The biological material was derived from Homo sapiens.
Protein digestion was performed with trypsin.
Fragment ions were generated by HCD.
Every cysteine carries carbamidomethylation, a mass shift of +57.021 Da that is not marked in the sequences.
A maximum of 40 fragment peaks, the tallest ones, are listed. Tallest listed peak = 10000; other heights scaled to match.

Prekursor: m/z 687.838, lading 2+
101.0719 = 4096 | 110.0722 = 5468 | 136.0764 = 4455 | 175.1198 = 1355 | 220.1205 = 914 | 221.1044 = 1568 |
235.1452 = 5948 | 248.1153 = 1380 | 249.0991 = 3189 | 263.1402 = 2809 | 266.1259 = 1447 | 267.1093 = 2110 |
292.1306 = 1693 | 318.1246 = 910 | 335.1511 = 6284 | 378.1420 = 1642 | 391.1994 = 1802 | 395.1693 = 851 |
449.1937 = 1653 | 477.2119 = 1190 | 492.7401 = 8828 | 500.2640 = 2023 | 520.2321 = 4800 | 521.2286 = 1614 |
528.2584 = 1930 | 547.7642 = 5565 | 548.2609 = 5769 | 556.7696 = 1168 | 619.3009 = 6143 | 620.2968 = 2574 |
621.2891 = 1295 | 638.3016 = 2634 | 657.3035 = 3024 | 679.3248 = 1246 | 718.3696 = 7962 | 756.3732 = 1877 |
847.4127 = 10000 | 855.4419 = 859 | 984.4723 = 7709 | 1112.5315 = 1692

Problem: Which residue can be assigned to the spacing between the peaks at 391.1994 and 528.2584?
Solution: Between the peaks lies a gap of 137.0590, matching histidine (H), for which the residue mass is 137.0589.

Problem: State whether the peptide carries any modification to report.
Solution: Yes. Present: deamidation on Q5.

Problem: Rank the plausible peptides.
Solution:
- VYQHQ[+0.9840]VVANCR	99%

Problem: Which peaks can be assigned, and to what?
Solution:
imm Q 101.07
imm H 110.07
imm Y 136.08
y1 175.12
a2 235.15
b2 263.14
int QH 266.13
int HQ[+0.9840] 267.11
int YQ 292.13
y2-NH3 318.12
y2 335.15
b3 391.20
int QHQ[+0.9840] 395.17
y3 449.19
y8^2 492.74
a4 500.26
y4 520.23
b4 528.26
y9-NH3^2 548.26
y9^2 556.77
y5 619.30
y10^2 638.30
b5 657.30
prec-NH3^2 679.32
y6 718.37
b6 756.37
y7 847.41
b7 855.44
y8 984.47
y9 1112.53

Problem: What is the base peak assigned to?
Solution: Ion y7 is the peak at m/z 847.4127: the last 7 residues (QVVANCR), charge 1+.